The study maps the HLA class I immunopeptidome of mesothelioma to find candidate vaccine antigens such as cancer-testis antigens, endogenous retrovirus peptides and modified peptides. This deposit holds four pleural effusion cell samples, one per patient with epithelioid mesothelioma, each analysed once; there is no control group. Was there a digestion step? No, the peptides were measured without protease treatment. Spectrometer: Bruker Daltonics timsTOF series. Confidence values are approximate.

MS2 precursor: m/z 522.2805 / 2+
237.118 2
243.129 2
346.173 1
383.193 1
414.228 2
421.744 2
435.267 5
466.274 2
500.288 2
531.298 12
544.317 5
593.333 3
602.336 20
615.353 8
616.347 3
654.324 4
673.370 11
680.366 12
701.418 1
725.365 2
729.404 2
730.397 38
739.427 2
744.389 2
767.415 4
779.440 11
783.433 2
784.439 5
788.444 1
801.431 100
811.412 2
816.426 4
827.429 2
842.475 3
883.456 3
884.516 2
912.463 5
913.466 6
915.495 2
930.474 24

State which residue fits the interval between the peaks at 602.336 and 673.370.
It works out to 71.034, which fits alanine (A) (residue mass 71.037).

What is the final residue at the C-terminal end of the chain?
Tryptophan, i.e. W.

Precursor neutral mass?
M = (m/z − 1.00728) × 2 = 1042.546 Da.

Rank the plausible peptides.
LEAGAAGLRW, probability 99%

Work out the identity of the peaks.
531.298 [y4], 602.336 [y5], 673.370 [y6], 730.397 [y7], 801.431 [y8], 930.474 [y9], 243.129 [b2], 912.463 [y9-H2O]

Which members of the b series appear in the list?
b2.

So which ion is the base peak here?
The ion at m/z 801.431 is y8, corresponding to the last 8 residues (AGAAGLRW), charge 1+.

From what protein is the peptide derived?
Hsp70-binding protein 1 (HSPBP1, Q9NZL4), residues 154 to 163.

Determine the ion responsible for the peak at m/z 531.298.
The peak at m/z 531.298 is y4: the last 4 residues (GLRW), charge 1+.